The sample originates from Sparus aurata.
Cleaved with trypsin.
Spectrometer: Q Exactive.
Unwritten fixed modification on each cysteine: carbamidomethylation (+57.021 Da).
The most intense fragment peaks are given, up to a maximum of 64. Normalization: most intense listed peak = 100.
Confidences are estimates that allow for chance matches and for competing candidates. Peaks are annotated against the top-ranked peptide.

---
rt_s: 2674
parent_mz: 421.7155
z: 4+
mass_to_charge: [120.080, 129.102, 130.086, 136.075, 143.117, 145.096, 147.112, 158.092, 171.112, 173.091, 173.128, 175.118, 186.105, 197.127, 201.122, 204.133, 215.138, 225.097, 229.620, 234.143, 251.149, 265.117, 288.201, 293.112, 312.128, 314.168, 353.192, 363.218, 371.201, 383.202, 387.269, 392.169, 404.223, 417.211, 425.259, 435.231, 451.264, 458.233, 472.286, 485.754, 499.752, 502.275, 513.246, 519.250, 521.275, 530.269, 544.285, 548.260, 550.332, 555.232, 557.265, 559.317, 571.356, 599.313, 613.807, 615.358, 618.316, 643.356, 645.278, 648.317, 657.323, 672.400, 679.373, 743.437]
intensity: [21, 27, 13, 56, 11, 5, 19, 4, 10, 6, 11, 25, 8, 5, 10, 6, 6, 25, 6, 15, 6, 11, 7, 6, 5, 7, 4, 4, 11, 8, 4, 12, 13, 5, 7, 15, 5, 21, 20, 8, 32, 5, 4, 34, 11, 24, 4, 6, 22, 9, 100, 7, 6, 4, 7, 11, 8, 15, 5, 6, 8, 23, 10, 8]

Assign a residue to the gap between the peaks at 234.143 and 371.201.
The match is histidine (H): gap 137.058, residue mass 137.059.

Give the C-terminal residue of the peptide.
Lysine, K.

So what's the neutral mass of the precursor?
1682.833 Da, which is the difference m/z − 1.00728 multiplied by 4.

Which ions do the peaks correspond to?
147.11,y1
234.14,y2
371.20,y3
186.11,y3 2+
458.23,y4
229.62,y4 2+
314.17,b5 2+
435.23,b7 2+
499.75,b8 2+
557.27,b9 2+
613.81,b10 2+
657.32,b11 2+
513.25,b13 3+
129.10,y1-H2O
130.09,y1-NH3
353.19,y3-H2O
548.26,b9-H2O 2+
648.32,b11-H2O 2+
417.21,parent-H2O 4+
312.13,int. SHS

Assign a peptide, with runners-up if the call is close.
DRAQRLEEDLSHSK
Probability: 99%

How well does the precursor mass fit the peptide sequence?
Taking 421.7157 as the calculated m/z, the error equals -0.4 ppm.

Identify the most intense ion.
At m/z 557.265 the ion is b9 2+, which denotes the first 9 residues (DRAQRLEED), charge 2+.